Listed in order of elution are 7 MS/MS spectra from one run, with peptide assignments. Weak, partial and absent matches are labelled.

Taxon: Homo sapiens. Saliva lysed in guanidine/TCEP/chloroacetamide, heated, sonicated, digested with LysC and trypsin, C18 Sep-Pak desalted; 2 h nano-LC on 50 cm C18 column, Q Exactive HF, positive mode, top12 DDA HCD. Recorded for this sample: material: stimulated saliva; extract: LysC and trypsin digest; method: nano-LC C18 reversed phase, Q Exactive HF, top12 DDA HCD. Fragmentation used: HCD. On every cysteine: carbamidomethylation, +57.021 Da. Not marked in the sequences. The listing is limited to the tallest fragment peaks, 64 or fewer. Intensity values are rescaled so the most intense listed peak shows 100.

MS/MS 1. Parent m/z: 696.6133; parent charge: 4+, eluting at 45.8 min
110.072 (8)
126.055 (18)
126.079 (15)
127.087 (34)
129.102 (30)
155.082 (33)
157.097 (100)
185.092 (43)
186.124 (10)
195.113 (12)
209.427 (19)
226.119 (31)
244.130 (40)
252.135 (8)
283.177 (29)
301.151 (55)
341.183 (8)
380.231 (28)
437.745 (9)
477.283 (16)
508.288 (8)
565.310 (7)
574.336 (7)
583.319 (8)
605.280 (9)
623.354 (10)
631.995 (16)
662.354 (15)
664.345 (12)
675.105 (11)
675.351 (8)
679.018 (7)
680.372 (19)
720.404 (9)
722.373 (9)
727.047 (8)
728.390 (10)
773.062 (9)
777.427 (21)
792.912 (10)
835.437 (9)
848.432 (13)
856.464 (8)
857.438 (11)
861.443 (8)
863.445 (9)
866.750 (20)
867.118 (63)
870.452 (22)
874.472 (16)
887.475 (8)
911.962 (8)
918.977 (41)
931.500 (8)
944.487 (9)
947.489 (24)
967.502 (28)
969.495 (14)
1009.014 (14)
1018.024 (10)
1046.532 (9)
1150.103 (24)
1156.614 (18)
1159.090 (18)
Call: SPPGKPQGPPQQEGNKPQGPPPPGKPQG
Estimated probability: 99%
Molecular formula: C122H191N37O38 | Theoretical neutral mass: 2782.4151 Da | Share of listed intensity explained: 61% | Cleavages seen: 14 of 27 | Neutral mass: 2782.424 Da
Labelled peaks: 157.097: a_2, 867.118: y_26^3, 301.151: y_3, 185.092: b_2, 127.087: int PG-CO, 155.082: int PG, 226.119: int PQ, 283.177: int PGK, 380.231: int PPGK, 777.427: y_8, 680.372: y_7, 1159.090: y_23^2, 1156.614: y_12, 874.472: y_9, 477.283: int PPGKP, 1009.014: y_20-H2O^2, 969.495: y_19^2, 848.432: y_17-NH3^2, 195.113: int PP, 792.912: y_16^2, 186.124: int GK, 728.390: y_15^2, 1018.024: y_20^2, 773.062: y_23^3, 1046.532: y_21^2, 437.745: y_9^2, 911.962: y_18-H2O^2, 931.500: y_10, 583.319: y_6, 508.288: int PGKPQ, 675.351: b_7-NH3, 252.135: int PPG, 565.310: int PGKPQG, 574.336: int PPPPGK, 679.018: y_20^3

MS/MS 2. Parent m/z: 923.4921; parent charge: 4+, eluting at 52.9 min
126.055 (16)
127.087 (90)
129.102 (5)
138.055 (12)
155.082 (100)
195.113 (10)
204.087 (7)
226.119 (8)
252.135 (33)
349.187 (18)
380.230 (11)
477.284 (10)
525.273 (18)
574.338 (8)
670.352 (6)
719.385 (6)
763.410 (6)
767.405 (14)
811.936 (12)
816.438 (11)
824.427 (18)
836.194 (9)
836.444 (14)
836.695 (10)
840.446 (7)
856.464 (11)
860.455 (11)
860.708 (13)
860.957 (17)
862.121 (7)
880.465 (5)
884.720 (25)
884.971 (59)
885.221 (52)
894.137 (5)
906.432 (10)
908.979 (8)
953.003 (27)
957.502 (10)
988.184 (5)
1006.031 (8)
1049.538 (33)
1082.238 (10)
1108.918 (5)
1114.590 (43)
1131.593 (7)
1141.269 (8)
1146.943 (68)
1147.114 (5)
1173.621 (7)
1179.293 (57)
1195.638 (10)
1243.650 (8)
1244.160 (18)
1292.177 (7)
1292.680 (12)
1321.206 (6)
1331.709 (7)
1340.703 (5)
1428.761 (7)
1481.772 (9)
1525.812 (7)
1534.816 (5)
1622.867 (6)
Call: GPPPPPGKPQGPPPQGGNKPQGPPPPGKPQGPPPQGGSK as its M+1 isotope
Estimated probability: 90%
Molecular formula: C166H257N49O47 | Theoretical neutral mass: 3688.9226 Da | Share of listed intensity explained: 85% | Cleavages seen: 19 of 38 | Neutral mass: 3689.939 Da (M+1 peak)
Labelled peaks: 155.082: b_2, 127.087: a_2, 1146.943: y_36^3, 884.971: y_37^4 M+1, 1179.293: y_37^3, 885.221: y_37^4 M+2, 1114.590: y_35^3, 252.135: b_3, 1049.538: y_11, 953.003: y_20^2, 884.720: y_37^4, 525.273: y_11^2, 824.427: y_9, 1244.160: y_26^2 M+1, 349.187: b_4, 860.957: y_36^4 M+2, 767.405: y_8, 860.708: y_36^4 M+1, 811.936: y_17^2, 1292.680: y_27^2 M+1, 380.230: int PPGK, 860.455: y_36^4, 195.113: int PP, 1082.238: y_34^3, 477.284: int PPPGK, 1481.772: y_31^2, 574.338: int PPPPGK, 1243.650: y_26^2, 908.979: y_38^4, 1006.031: b_21^2, 226.119: int PQ, 1428.761: y_15, 1131.593: b_24^2, 1525.812: y_16, 840.446: y_18^2, 1292.177: y_27^2, 1331.709: y_14, 670.352: y_7, 1321.206: b_28^2, 1622.867: y_17, 763.410: y_16^2, 129.102: y_1-H2O, 988.184: y_31^3, 894.137: y_28^3, 1340.703: y_28^2

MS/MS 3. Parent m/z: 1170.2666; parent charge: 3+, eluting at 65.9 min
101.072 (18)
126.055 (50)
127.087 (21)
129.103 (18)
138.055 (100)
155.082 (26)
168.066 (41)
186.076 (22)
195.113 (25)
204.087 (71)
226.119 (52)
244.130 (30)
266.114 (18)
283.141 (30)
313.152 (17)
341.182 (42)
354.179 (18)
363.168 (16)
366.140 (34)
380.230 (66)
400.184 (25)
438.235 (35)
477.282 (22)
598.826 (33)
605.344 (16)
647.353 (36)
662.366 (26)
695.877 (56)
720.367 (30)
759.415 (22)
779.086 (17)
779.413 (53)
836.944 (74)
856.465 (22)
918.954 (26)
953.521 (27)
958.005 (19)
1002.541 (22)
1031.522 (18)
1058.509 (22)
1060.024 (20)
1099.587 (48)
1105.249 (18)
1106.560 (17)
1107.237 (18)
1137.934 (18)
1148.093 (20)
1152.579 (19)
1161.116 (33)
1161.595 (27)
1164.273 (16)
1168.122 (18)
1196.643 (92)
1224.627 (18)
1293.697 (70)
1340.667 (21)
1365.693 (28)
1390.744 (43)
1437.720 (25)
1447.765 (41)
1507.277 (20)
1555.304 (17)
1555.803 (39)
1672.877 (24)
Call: SPQSPPGKPQGPPPQGGNQPQGPPPPPGKPQGPPPQ
Estimated probability: 90%
Molecular formula: C156H238N46O47 | Theoretical neutral mass: 3507.7647 Da | Share of listed intensity explained: 63% | Cleavages seen: 16 of 35 | Neutral mass: 3507.778 Da
Labelled peaks: 1196.643: y_12, 836.944: y_17^2, 1293.697: y_13, 380.230: int PPGK, 695.877: y_14^2, 779.413: b_8, 226.119: y_2-H2O, 1099.587: y_11, 1390.744: y_14, 341.182: y_3, 1447.765: y_15, 1555.803: y_32^2 M+1, 647.353: y_13^2, 438.235: y_4, 598.826: y_12^2, 244.130: y_2, 720.367: y_7, 283.141: int PQG, 1365.693: y_28^2, 918.954: b_19^2, 155.082: int PG, 400.184: b_4, 195.113: int PP, 1672.877: y_17, 1002.541: y_10, 477.282: int PPGKP, 127.087: int PG-CO, 1060.024: b_22^2, 958.005: y_19^2, 1224.627: y_25^2, 1031.522: b_21^2, 354.179: int QPQ, 101.072: Imm-Q, 1555.304: y_32^2, 313.152: b_3, 605.344: int PPGKPQ, 1164.273: precursor-H2O^3

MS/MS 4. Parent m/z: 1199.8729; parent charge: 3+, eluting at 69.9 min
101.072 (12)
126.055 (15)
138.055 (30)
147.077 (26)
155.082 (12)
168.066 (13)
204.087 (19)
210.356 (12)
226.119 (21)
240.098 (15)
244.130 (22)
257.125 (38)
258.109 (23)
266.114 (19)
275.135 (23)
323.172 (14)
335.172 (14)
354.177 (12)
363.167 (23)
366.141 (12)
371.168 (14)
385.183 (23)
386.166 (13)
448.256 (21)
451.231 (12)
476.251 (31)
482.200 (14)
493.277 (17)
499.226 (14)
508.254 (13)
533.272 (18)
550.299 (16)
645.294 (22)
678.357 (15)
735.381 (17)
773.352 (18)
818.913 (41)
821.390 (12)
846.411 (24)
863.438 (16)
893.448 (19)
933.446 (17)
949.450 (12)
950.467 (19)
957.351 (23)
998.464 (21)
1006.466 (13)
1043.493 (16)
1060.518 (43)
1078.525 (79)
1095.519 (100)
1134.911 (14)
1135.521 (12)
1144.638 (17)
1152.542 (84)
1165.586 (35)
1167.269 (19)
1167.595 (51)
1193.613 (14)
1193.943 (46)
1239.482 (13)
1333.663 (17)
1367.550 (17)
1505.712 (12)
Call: QGPPLGGQQSQPSAGDGNQDDGPQQGPPQQGGQQQQ as its M+1 isotope
Estimated probability: 70%
Next best: QGPPLGGQQSQPSAGDGN(+0.98)QDDGPQQGPPQQGGQQQQ, probability 10%
Neutral mass: 3596.597 Da (M+1 peak)
Labelled peaks for the leading candidate: 1095.519: y_10, 1152.542: y_11, 1078.525: b_11, 1060.518: b_11-H2O, 257.125: y_2-H2O, 476.251: b_5-NH3, 147.077: y_1, 846.411: b_9-NH3, 275.135: y_2, 258.109: y_2-NH3, 385.183: y_3-H2O, 363.167: b_4-NH3, 645.294: y_6, 998.464: y_9, 226.119: int QP, 950.467: b_10, 266.114: b_3-NH3, 773.352: y_7, 533.272: b_6-NH3, 493.277: b_5, 933.446: b_10-NH3, 735.381: b_8, 1333.663: b_14, 863.438: b_9, 550.299: b_6, 371.168: int GGQQ, 323.172: int PPQ, 508.254: int PQQGP, 386.166: y_3-NH3, 451.231: int PPQQ, 155.082: int GP, 1505.712: b_16, 1135.521: y_11-NH3, 101.072: a_1, 354.177: int PQQ

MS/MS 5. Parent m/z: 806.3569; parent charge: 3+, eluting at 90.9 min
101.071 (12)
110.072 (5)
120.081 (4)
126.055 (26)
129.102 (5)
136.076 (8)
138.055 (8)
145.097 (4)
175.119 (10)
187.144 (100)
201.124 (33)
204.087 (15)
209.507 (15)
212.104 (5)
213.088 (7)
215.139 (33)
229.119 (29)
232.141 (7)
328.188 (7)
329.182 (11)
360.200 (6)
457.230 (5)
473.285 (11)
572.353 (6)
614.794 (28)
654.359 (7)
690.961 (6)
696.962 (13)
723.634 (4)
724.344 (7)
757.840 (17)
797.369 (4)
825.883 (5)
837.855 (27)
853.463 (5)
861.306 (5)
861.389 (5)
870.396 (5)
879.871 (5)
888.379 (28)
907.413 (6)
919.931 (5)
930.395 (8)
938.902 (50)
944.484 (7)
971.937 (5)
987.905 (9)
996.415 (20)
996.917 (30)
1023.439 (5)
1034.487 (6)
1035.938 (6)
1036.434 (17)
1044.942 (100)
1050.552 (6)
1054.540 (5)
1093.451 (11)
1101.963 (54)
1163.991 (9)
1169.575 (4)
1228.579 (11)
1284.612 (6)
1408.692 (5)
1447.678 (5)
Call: TINPDTTCGNDWVCEHRWR
Estimated probability: 99%
Molecular formula: C101H149N33O33S2 | Theoretical neutral mass: 2416.0437 Da | Share of listed intensity explained: 66% | Cleavages seen: 10 of 18 | Neutral mass: 2416.049 Da
Labelled peaks: 187.144: a_2, 1044.942: y_16^2, 1101.963: y_17^2, 938.902: y_14^2, 215.139: b_2, 996.917: y_15^2 M+1, 888.379: y_13^2, 614.794: y_8^2, 837.855: y_12^2, 996.415: y_15^2, 757.840: y_11^2, 1036.434: y_16-NH3^2, 696.962: y_16^3, 1093.451: y_17-NH3^2, 1228.579: y_8, 329.182: b_3, 175.119: y_1, 987.905: y_15-NH3^2, 930.395: y_14-NH3^2, 654.359: y_4, 213.088: int PD, 1035.938: y_16-H2O^2, 212.104: int NP, 879.871: y_13-NH3^2, 110.072: Imm-H

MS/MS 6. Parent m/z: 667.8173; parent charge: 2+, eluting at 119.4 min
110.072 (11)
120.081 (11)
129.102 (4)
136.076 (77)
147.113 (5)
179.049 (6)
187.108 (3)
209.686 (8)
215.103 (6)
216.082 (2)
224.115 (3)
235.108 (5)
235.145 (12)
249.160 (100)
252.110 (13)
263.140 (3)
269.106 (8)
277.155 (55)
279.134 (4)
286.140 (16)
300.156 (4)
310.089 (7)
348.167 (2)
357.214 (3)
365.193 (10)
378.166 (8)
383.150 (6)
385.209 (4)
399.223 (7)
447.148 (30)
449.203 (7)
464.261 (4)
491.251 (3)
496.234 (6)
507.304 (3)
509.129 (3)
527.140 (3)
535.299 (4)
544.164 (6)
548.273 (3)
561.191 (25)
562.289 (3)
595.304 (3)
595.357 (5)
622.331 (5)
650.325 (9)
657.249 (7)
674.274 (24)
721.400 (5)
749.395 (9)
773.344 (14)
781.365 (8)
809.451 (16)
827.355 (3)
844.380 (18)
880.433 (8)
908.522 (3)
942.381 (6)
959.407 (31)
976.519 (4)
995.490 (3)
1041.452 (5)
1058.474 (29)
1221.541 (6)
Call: IYVDAVINHMC
Estimated probability: 99%
Molecular formula: C58H91N15O17S2 | Theoretical neutral mass: 1333.6159 Da | Share of listed intensity explained: 80% | Cleavages seen: 10 of 10 | Neutral mass: 1333.620 Da
Labelled peaks: 249.160: a_2, 136.076: Imm-Y, 277.155: b_2, 959.407: y_8, 447.148: y_3, 1058.474: y_9, 561.191: y_4, 674.274: y_5, 844.380: y_7, 286.140: int VDA, 773.344: y_6, 252.110: int NH, 235.145: int YV-CO, 110.072: Imm-H, 365.193: int INH, 378.166: int YVD, 269.106: int HM, 310.089: y_2, 657.249: y_5-NH3, 449.203: int YVDA, 399.223: int DAVI, 1221.541: y_10, 383.150: int NHM, 544.164: y_4-NH3, 215.103: int VD, 496.234: int INHM, 942.381: y_8-NH3, 179.049: y_1, 1041.452: y_9-NH3, 385.209: int VDAV, 464.261: int VINH, 263.140: int YV, 224.115: int NH-CO, 562.289: b_5, 827.355: y_7-NH3, 187.108: int VD-CO, 491.251: b_4

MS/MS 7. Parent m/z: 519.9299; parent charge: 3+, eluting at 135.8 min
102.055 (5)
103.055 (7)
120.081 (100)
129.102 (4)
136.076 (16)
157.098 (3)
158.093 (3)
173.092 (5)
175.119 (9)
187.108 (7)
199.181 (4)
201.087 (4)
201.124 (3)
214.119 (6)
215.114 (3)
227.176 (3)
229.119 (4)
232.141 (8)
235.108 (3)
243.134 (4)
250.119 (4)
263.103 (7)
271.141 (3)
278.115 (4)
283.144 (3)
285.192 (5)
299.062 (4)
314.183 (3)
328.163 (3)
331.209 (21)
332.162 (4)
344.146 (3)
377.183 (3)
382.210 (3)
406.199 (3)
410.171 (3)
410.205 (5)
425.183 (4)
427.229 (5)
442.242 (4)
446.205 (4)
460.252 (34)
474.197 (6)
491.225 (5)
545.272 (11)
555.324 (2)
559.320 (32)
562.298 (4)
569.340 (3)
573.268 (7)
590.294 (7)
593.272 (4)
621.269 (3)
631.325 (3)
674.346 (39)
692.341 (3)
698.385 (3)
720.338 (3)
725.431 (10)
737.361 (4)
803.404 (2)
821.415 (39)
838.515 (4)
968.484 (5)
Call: VGGVNYFFDVEVGR
Estimated probability: 99%
Molecular formula: C72H104N18O21 | Theoretical neutral mass: 1556.7623 Da | Share of listed intensity explained: 79% | Cleavages seen: 11 of 13 | Neutral mass: 1556.768 Da
Labelled peaks: 120.081: Imm-F, 674.346: y_6, 821.415: y_7, 460.252: y_4, 559.320: y_5, 331.209: y_3, 136.076: Imm-Y, 175.119: y_1, 232.141: y_2, 590.294: b_6, 263.103: int FD, 573.268: b_6-NH3, 214.119: b_3, 102.055: Imm-E, 410.205: b_5-NH3, 968.484: y_8, 427.229: b_5, 129.102: a_2, 562.298: a_6, 425.183: int NYF, 442.242: y_4-H2O, 278.115: int NY, 229.119: int VE, 737.361: b_7, 250.119: int NY-CO, 201.124: int VE-CO, 158.093: y_1-NH3, 692.341: y_12-H2O^2, 235.108: int FD-CO, 720.338: b_7-NH3, 215.114: y_2-NH3, 344.146: int DVE, 328.163: int GGVN, 271.141: int GVN, 410.171: int FFD, 157.098: b_2, 377.183: int VNY, 314.183: y_3-NH3, 803.404: y_7-H2O